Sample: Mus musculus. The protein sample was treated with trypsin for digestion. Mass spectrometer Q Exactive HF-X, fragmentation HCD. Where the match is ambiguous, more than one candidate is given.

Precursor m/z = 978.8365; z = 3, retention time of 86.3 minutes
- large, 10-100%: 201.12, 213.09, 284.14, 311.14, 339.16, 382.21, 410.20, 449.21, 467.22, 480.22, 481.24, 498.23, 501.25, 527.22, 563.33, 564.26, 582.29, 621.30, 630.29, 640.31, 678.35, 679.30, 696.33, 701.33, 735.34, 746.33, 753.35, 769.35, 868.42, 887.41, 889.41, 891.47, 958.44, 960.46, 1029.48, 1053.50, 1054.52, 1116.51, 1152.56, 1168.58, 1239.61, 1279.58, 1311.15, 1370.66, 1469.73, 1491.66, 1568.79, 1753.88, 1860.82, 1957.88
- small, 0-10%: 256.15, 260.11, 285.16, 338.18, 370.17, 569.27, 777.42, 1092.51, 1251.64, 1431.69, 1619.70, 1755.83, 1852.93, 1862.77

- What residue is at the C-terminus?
  K = lysine.

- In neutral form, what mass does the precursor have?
  Mass (neutral) 2933.488 Da, computed as (m/z − 1.00728) × 3.

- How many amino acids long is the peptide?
  Number of residues: 25.

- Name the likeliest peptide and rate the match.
  TVIPWENLEVGQVVMANYNVDYPRK (99%)

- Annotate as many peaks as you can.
  201.12: b2; 285.16: int(VGQ); 527.22: int(PWEN); 563.33: y4; 640.31: int(PWENL); 769.35: int(PWENLE); 777.42: y6; 891.47: y7; 1168.58: y9; 1239.61: y10; 1311.15: y22(2+); 1370.66: y11; 1469.73: y12; 1568.79: y13; 1753.88: y15; 1852.93: y16

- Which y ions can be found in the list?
  y4, y6, y7, y9, y10, y11, y12, y13, y15, y16 and y22.